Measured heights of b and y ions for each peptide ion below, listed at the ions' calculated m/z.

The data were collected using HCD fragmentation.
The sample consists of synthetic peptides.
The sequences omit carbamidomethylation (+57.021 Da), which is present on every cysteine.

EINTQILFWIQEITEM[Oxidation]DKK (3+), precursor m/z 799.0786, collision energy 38
147.1128	32	y1+
243.1339	56	b2+
275.2078	89	y2+
357.1768	23	b3+
390.2347	33	y3+
458.2245	21	b4+
537.2701	69	y4+
586.2831	17	b5+
625.8185	14	y10++
666.3127	49	y5+
699.3672	29	b6+
718.8582	14	y11++
767.3604	100	y6+
792.3923	16	y12++
812.4512	5	b7+
848.9344	11	y13++
880.4445	73	y7+
1009.4871	76	y8+
1137.5457	83	y9+
1250.6296	62	y10+
1436.7090	27	y11+
1583.7775	15	y12+

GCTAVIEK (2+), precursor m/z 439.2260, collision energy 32
147.1128	67	y1+
218.0594	38	b2+
276.1554	42	y2+
389.2395	66	y3+
488.3079	49	y4+
559.3450	71	y5+
660.3926	100	y6+

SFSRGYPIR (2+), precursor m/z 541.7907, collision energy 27
175.1190	100	y1+
235.1077	12	b2+
385.2558	15	y3+
398.1928	20	b7++
424.7405	11	y7++
454.7349	6	b8++
478.2408	16	b4+
535.2623	15	b5+
605.3406	27	y5+
698.3256	29	b6+
908.4625	67	b8+

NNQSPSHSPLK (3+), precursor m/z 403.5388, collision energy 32
147.1128	67	y1+
229.0931	16	b2+
260.1969	15	y2+
291.1739	16	y5++
334.6899	15	y6++
357.2496	60	y3+
383.2163	100	y7++
426.7323	49	y8++
444.2816	60	y4+
581.3406	20	y5+
668.3726	35	y6+
765.4254	49	y7+
852.4574	14	y8+

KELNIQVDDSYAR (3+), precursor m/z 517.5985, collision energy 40
175.1190	100	y1+
246.1561	14	y2+
258.1448	8	b2+
371.2289	13	b3+
409.2194	13	y3+
485.2718	32	b4+
496.2514	55	y4+
598.3559	19	b5+
611.2784	32	y5+
726.3053	40	y6+
726.4145	4	b6+
825.3737	26	y7+
953.4323	2	y8+

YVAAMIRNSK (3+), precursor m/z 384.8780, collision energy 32
147.1128	40	y1+
234.1448	10	y2+
263.1390	15	b2+
309.1901	8	y5++
348.1878	11	y3+
374.7104	58	y6++
410.2289	79	y7++
445.7475	77	y8++
495.2817	8	y9++
504.2889	35	y4+
617.3729	80	y5+
748.4134	100	y6+
819.4506	64	y7+
890.4877	27	y8+

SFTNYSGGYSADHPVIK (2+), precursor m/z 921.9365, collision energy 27
147.1128	21	y1+
235.1077	26	b2+
260.1969	15	y2+
336.1554	11	b3+
450.1983	13	b4+
456.3181	53	y4+
593.3770	31	y5+
613.2617	28	b5+
615.8093	9	y12++
697.3409	11	y13++
700.2937	9	b6+
708.4039	14	y6+
754.3624	22	y14++
779.4410	10	y7+
804.8863	37	y15++
866.4730	29	y8+
878.4205	7	y16++
1029.5364	15	y9+
1086.5579	22	y10+
1143.5793	57	y11+
1230.6113	100	y12+
1387.5549	15	b13+
1393.6747	19	y13+
1507.7175	10	y14+
1608.7653	9	y15+